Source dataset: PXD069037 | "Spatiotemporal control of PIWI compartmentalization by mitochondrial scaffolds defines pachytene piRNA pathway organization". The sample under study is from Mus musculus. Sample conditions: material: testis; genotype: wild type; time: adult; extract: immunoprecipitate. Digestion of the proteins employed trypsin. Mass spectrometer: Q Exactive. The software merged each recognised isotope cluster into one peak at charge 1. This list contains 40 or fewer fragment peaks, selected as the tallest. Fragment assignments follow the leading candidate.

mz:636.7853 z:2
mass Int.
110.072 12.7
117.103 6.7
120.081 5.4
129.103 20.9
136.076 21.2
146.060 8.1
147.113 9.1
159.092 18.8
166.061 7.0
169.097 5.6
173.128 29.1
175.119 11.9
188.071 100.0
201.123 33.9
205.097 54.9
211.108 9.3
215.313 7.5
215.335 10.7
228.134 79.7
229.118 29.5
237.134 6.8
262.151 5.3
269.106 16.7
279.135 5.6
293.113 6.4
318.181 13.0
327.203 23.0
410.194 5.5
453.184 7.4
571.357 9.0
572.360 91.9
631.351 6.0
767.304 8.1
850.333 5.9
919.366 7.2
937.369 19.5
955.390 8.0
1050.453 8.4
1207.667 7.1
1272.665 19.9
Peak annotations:
y1 +W	205.097
y2 +L	318.181
b4	453.184
b7 +GQE	767.304
b9 +TS	955.390
b8-H2O	850.333
b9-H2O	937.369
b10-H2O	1050.453
Imm-H	110.072
Imm-W	159.092
Candidate sequences:
- SNHNGQETSLW 0.90
Modifications: none
Precursor mass error: +2.3 ppm
Share of listed intensity explained: 21%
Backbone bonds with an ion: 4 of 10
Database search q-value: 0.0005
Protein's organism: Mus musculus
Precursor neutral mass: 1271.556 Da
Cleavage: one end was not made by the enzyme